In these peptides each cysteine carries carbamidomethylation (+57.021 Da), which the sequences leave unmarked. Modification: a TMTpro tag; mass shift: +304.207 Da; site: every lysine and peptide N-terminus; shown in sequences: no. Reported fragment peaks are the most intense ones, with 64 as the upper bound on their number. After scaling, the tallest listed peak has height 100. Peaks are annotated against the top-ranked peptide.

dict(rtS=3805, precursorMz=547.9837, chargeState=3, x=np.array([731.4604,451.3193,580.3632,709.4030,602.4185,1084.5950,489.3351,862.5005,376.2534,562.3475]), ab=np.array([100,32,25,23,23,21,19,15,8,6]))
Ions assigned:
- 451.32: y1
- 580.36: y2
- 709.40: y3
- 376.25: b1
- 489.34: b2
- 602.42: b3
- 731.46: b4
- 862.50: b5
- 562.35: y2-H2O
Possible peptides:
1) ALLEMAEEK, 99%
Formula: C60[13C]14H126N12[15N]4O22S | Mass error: -0.7 ppm | Explained intensity: 92% | Bonds covered: 8 of 8 | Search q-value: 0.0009 | Protein's organism: Homo sapiens | Precursor neutral mass: 1640.929 Da

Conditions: Derived from Homo sapiens. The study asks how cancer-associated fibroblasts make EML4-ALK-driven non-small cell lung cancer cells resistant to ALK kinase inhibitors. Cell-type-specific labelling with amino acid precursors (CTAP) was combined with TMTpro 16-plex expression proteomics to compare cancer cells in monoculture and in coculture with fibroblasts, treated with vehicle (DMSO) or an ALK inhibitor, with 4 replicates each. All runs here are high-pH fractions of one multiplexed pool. The sample: run type: fraction series; extract: whole proteome (no phospho-enrichment); tmt channels: vehicle (DMSO) or ALK inhibitor (AL1), monoculture or coculture with fibroblasts, 4 replicates each; fraction: 15. The peptides come from proteins digested with trypsin. Instrument: Q Exactive.